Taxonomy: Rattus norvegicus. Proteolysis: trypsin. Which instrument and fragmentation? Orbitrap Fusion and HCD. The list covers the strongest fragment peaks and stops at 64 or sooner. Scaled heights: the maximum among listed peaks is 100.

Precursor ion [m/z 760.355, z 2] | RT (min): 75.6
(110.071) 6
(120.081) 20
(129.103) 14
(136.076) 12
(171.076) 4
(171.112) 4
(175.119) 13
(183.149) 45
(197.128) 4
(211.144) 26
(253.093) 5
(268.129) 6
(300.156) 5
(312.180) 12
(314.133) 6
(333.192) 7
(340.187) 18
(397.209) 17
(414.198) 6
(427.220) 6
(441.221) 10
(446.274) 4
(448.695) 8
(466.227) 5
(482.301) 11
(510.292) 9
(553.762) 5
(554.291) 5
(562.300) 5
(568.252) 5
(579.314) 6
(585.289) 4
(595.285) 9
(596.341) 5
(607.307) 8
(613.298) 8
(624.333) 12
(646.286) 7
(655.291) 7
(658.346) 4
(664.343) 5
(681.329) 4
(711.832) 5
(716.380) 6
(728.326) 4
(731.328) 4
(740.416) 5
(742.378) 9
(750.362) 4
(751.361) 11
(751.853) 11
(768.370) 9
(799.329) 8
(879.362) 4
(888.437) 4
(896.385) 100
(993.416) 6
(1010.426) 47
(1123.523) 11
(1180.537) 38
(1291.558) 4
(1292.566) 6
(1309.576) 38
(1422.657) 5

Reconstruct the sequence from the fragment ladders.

Precursor (2+) at m/z 760.355: neutral mass 1518.695 Da.

Take water plus a proton (19.018) as the start and read the y series from the C-terminus:
y1 175.119: +156.101 = R
y2 312.180: +137.061 = H
y3 441.221: +129.041 = E
y? 799.329: +358.108 = an unassigned stretch
y? 896.385: +97.056 = P
y? 1010.426: +114.041 = N
y? 1123.523: +113.097 = L/I
y? 1180.537: +57.014 = G
y? 1309.576: +129.039 = E
y? 1422.657: +113.081 = L/I
Delta mass, final y ion to intact peptide (MH+): 97.05 = P

In the b series, reading runs from the N-terminus and begins at a proton (1.007):
b2 211.144: +210.137 = a gap, perhaps L/I + P
b3 340.187: +129.043 = E
b4 397.209: +57.022 = G
b5 510.292: +113.083 = L/I
b6 624.333: +114.041 = N

Combined: PLEGLNP<gap 358.108>EHR. These steps give only the mass of each gap. Any L could be I.

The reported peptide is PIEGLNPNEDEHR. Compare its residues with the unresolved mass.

Gap 358.108 -> NED (358.112)
The whole peptide comes to 1518.706 Da, against 1518.695 measured.

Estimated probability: 90%
Interpreted peaks: Imm-H = 110.07 | int GL = 171.11 | y1+ = 175.12 | a2+ = 183.15 | b2+ = 211.14 | int IEG = 300.16 | y2+ = 312.18 | b3+ = 340.19 | b4+ = 397.21 | int EGLN = 414.20 | y3+ = 441.22 | y7++ = 448.70 | b5+ = 510.29 | a6+ = 596.34 | b6-NH3+ = 607.31 | b6+ = 624.33 | y11-H2O++ = 646.29 | y11++ = 655.29 | y12++ = 711.83 | p-H2O++ = 751.36 | p-NH3++ = 751.85 | y6+ = 799.33 | y7-NH3+ = 879.36 | y7+ = 896.39 | y8+ = 1010.43 | y9+ = 1123.52 | y10+ = 1180.54 | y11-H2O+ = 1291.56 | y11-H2O+ isotope = 1292.57 | y11+ = 1309.58 | y12+ = 1422.66